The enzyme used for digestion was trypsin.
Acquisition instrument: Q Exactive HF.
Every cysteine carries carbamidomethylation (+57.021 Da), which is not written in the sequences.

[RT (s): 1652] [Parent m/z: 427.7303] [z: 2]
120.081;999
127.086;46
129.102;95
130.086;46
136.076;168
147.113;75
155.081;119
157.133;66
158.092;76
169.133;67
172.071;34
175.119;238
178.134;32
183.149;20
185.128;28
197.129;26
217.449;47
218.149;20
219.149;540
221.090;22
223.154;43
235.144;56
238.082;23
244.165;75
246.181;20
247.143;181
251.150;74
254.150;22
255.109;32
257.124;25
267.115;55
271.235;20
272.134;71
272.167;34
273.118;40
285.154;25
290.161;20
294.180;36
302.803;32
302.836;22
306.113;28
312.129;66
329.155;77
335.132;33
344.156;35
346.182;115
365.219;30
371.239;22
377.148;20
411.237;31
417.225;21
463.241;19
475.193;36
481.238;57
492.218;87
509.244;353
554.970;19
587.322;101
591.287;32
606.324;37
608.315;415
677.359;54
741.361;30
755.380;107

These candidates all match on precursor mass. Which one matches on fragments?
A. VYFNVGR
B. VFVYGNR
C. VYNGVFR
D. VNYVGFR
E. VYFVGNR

Answer: B (VFVYGNR).

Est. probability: 0.99
Labelled peaks:
120.081: imm F
219.149: a2+
608.315: y5+
509.244: y4+
175.119: y1+
247.143: b2+
136.076: imm Y
346.182: y3+
755.380: y6+
492.218: y4-NH3+
329.155: y3-NH3+
158.092: y1-NH3+
272.134: y2-NH3+
172.071: GN internal
335.132: YGN internal
591.287: y5-NH3+
221.090: YG internal